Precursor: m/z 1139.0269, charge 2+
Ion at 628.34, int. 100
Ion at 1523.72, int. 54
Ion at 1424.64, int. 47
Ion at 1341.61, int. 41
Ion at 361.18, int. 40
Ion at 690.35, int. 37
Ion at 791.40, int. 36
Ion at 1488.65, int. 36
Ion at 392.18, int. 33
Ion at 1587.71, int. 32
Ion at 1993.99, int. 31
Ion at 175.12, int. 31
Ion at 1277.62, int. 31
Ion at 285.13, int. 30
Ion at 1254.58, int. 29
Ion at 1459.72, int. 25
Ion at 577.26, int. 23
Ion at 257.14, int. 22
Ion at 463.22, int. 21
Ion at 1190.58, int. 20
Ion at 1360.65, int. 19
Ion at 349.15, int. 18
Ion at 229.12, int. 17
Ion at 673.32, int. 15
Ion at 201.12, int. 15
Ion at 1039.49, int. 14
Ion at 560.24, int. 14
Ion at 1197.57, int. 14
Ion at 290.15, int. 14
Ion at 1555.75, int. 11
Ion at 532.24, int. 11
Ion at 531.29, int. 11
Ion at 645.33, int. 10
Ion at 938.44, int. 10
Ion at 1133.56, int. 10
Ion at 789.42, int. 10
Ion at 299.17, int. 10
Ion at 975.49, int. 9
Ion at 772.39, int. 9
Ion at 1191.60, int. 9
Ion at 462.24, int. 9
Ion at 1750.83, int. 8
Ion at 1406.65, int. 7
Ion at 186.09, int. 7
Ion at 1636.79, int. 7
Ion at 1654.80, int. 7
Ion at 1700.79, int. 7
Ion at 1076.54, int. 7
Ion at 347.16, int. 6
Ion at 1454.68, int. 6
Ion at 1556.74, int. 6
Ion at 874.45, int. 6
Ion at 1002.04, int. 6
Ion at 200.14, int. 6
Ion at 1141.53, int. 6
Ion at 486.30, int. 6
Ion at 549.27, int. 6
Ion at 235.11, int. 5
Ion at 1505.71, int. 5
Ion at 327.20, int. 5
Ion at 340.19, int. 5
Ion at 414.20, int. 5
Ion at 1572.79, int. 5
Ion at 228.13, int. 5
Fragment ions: 175.12 y1, 186.09 int(AN), 200.14 int(NI-28), 201.12 a2, 228.13 int(NI), 229.12 b2, 235.11 int(YA), 290.15 y2, 299.17 int(ANI), 327.20 int(NIV), 349.15 int(YAN), 361.18 y3, 392.18 b3, 462.24 int(LYAN), 463.22 b4, 531.29 y5, 549.27 a5, 560.24 b5-17, 577.26 b5, 628.34 y6, 673.32 b6-17, 690.35 b6, 772.39 b7-17, 789.42 b7, 791.40 y7, 874.45 y8-64, 938.44 y8, 975.49 y9-64, 1039.49 y9, 1076.54 y10-64, 1133.56 y11-64, 1190.58 y12-64, 1254.58 y12, 1277.62 y13-64, 1341.61 y13, 1424.64 y14-64, 1488.65 y14, 1523.72 y15-64, 1587.71 y15, 1700.79 y16
ID: DLYANIVM(+15.99)SGGTTM(+15.99)YPGIADR
Probability: 99%
PTMs: oxidation on M8 and oxidation on M14
Molecular formula: C97H153N25O34S2
Theoretical neutral mass: 2276.0453 Da
Error: -2.7 ppm
Cleavages seen: 16 of 20
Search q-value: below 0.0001

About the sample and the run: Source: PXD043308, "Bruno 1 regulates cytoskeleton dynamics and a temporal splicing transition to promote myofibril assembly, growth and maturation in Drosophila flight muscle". Sample origin: Drosophila melanogaster. Experimental condition: material: flight muscle. Digestion enzyme: trypsin. Acquisition: HCD on Q Exactive HF.